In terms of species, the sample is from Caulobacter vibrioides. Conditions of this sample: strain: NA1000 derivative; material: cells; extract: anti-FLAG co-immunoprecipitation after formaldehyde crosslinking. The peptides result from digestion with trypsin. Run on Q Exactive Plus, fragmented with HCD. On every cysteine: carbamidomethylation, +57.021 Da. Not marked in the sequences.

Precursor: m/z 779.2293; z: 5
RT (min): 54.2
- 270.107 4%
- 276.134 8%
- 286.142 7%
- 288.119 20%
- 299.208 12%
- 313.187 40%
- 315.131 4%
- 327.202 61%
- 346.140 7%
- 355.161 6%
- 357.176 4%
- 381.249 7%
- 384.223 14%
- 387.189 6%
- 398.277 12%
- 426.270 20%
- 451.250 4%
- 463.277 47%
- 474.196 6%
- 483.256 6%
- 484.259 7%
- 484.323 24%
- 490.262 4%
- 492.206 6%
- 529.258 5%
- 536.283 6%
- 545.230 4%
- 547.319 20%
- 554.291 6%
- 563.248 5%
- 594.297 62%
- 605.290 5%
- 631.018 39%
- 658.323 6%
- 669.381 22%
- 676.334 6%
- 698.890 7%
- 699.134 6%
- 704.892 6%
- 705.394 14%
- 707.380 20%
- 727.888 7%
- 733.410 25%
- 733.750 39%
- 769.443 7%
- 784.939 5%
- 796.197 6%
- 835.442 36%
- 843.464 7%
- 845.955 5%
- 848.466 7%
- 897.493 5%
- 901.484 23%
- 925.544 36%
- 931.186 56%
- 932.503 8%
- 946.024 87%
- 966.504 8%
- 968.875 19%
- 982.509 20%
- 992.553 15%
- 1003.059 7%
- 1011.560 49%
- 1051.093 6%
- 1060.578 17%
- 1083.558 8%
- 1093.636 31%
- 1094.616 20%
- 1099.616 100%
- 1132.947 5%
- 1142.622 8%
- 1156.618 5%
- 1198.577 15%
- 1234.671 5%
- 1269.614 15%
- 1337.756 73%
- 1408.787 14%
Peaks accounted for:
ion	m/z
PGD internal	270.107
FGA internal	276.134
VAD internal	286.142
ADT internal	288.119
a4+	299.208
PSK internal	313.187
b4+	327.202
PGAE internal	355.161
AVAD internal	357.176
APSK internal	384.223
VADT internal	387.189
a5+	398.277
b5+	426.270
y8++	463.277
PGAEK internal	483.256
y4+	484.323
y10++	547.319
PGAEKA internal	554.291
PARPGD internal	594.297
y18+++	631.018
y12++	669.381
y13++	704.892
y21+++	733.410
y21+++ isotope	733.750
y17++	897.493
y8+	925.544
y27+++	931.186
y18++	946.024
y28+++	968.875
y29+++	992.553
y30+++	1011.560
y20++	1051.093
y31+++	1060.578
y10+	1093.636
y21++	1099.616
y12+	1337.756
y13+	1408.787
Best candidate: AIAAVADTFGALPARPGDPPLPGAEKAPFPAPSKEPVIR, fairly high
Calculated monoisotopic mass: 3891.1047 Da
Share of listed intensity explained: 74%
Cleavages seen: 16 of 38
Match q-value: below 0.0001
Protein match: Peptidase, M16 family (CCNA_02721, A0A0H3CCX1)
Species: Caulobacter vibrioides
Neutral mass: 3891.110 Da
Order taken from the database: A1-A4, A6-T8, P13-D18, P20-L21, G23-K26, P28-F29, P30-A31, P32-E35, P36-R39